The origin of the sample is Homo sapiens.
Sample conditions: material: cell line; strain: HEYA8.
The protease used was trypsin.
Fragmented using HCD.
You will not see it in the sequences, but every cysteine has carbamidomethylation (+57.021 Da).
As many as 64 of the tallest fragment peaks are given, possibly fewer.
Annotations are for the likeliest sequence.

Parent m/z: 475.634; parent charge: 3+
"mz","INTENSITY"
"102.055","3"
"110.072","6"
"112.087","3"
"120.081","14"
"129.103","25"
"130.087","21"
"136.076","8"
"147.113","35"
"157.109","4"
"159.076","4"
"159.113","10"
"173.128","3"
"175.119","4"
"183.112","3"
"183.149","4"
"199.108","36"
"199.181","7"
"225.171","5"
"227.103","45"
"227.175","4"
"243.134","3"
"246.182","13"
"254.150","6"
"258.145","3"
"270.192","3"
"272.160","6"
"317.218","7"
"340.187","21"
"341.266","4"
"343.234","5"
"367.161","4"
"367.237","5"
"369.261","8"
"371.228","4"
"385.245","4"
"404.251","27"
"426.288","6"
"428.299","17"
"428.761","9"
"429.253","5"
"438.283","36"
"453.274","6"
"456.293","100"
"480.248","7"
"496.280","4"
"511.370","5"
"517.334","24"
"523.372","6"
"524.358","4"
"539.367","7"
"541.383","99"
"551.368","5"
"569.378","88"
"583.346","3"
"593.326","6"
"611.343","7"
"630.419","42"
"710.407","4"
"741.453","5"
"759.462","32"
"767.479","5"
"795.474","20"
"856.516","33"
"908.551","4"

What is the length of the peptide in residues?
The peptide has 13 residues.

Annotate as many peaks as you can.
- y1, 147.113
- y2, 246.182
- y3, 317.218
- y3^2, 159.113
- y4, 404.251
- y5, 517.334
- y6, 630.419
- y7, 759.462
- y8, 856.516
- y8^2, 428.761
- b2, 270.192
- b3, 369.261
- b4, 456.293
- b5, 569.378
- b7, 795.474
- b8, 908.551
- y1-H2O, 129.103
- y1-NH3, 130.087
- y7-H2O, 741.453
- y7-H2O^2, 371.228
- b4-H2O, 438.283
- b5-H2O, 551.368
- a3, 341.266
- a4, 428.299
- a5, 541.383
- a7, 767.479
- internal SA, 159.076
- internal PE-CO, 199.108
- internal LL-CO, 199.181
- internal PE, 227.103
- internal LL, 227.175
- internal EL, 243.134
- internal LSA-H2O, 254.150
- internal SAV, 258.145
- internal LSA, 272.160
- internal IPE, 340.187
- internal LLSA, 385.245
- internal IPEL, 453.274
- internal PELLSA, 611.343
- Imm-E, 102.055
- Imm-R-NH3, 112.087

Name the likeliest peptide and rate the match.
RLVSIPELLSAVK
Confidence: 99%